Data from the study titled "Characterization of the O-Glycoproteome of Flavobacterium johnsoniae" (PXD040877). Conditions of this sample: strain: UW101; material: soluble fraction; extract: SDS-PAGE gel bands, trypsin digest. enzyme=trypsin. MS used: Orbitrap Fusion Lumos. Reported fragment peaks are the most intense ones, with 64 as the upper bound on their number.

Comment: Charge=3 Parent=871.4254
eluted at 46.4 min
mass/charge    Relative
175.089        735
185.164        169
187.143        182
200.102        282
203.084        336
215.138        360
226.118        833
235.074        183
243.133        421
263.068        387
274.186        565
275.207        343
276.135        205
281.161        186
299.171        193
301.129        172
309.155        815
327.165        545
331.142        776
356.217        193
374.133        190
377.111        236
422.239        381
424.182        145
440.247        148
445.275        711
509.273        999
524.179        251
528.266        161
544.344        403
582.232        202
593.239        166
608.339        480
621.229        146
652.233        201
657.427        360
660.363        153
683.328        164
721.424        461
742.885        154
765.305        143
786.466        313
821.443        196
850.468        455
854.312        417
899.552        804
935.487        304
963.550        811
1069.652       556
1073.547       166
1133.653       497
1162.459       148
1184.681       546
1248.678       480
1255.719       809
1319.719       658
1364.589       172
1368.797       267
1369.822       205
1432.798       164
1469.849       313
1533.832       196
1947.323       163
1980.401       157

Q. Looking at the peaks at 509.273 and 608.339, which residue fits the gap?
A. Gap of 99.066 observed, consistent with residue mass 99.068 for valine (V).

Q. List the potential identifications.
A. MAQFDM[+15.9949]NPQTIADGILELVSM[+15.9949]KK (confidence 0.99)

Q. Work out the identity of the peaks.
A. {"y4": 509.273, "internal PQT-H2O": 309.155, "y8": 963.550, "y12-CH4SO": 1255.719, "y8-CH4SO": 899.552, "b3": 331.142, "a2": 175.089, "y4-CH4SO": 445.275, "y12": 1319.719, "y10-CH4SO": 1069.652, "y11-CH4SO": 1184.681, "internal PQT": 327.165, "y10": 1133.653, "y5": 608.339, "y11": 1248.678, "y6": 721.424, "y7": 850.468, "b7": 854.312, "y5-CH4SO": 544.344, "y3": 422.239, "y6-CH4SO": 657.427, "y2": 275.207, "b2": 203.084, "y7-CH4SO": 786.466, "y14-CH4SO": 1469.849, "y13-CH4SO": 1368.797, "internal FDM[+15.9949]N": 524.179, "internal DM[+15.9949]N": 377.111, "y14": 1533.832, "internal ILE": 356.217, "b12": 1364.589, "b5": 593.239, "y13": 1432.798, "y12++": 660.363, "b10-H2O": 1162.459, "internal PQTI": 440.247}

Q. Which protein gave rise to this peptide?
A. Short-chain dehydrogenase/reductase SDR (Fjoh_3192, A5FF05), residues 226 to 248.